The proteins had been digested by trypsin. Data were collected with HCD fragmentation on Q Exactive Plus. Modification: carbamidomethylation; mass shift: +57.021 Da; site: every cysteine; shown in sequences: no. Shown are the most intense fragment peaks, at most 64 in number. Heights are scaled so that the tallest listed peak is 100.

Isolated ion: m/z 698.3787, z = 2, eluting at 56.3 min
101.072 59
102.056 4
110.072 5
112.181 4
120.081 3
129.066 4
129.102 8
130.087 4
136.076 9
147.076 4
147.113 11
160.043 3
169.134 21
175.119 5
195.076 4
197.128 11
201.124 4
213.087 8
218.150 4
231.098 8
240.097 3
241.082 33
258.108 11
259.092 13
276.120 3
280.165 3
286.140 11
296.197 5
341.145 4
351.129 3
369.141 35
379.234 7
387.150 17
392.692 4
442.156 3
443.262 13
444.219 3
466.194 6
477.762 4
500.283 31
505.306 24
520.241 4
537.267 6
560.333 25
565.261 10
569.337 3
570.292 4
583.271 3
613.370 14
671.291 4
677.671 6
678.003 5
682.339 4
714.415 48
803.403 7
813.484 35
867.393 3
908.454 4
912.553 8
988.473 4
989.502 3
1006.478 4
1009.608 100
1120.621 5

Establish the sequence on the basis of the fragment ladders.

The neutral mass of the precursor (m/z 698.3787, 2+) is 1394.743 Da.

The y ladder begins at 19.018 (water plus a proton) and is read from the C-terminus:
y1 147.113: +128.095 = K
y2 218.150: +71.037 = A
y4 443.262: +225.112 = a gap that fits P + Q (order open)
y5 500.283: +57.021 = G
y6 613.370: +113.087 = L/I
y7 714.415: +101.045 = T
y8 813.484: +99.069 = V
y9 912.553: +99.069 = V
y10 1009.608: +97.055 = P
Step from the last y ion to MH+: 386.14 = a stretch that the mass alone does not identify

The b series goes from the N-terminus, and its starting value is a proton (1.007):
b2 259.092: +258.085 = perhaps E + E
b3 387.150: +128.058 = Q
b5 583.271: +196.121 = a gap that fits P + V (order open)
b6 682.339: +99.068 = V

That gives (258.085 Da)QPVVTLG(225.112 Da)AK; these steps do not settle the rest. I and L are not distinguished.

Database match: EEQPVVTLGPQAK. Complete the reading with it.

EE weighs 258.085, for the gap of 258.085.
PQ weighs 225.111, for the gap of 225.112.
Calculated mass 1394.741 Da; observed 1394.743 Da.

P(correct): 99%
What each peak is: 1009.608 is y10; 101.072 is immonium Q; 714.415 is y7; 813.484 is y8; 369.141 is b3-H2O; 241.082 is b2-H2O; 500.283 is y5; 560.333 is y11-H2O++; 505.306 is y10++; 169.134 is internal-PV-CO; 387.150 is b3; 613.370 is y6; 259.092 is b2; 443.262 is y4; 147.113 is y1; 197.128 is internal-PV; 258.108 is internal-EQ; 565.261 is b5-H2O; 129.102 is y1-H2O; 912.553 is y9; 231.098 is a2; 466.194 is b4-H2O; 296.197 is internal-PVV; 682.339 is b6; 130.087 is y1-NH3; 218.150 is y2; 201.124 is y2-NH3; 102.056 is a1; 240.097 is internal-EQ-H2O; 583.271 is b5; 569.337 is y11++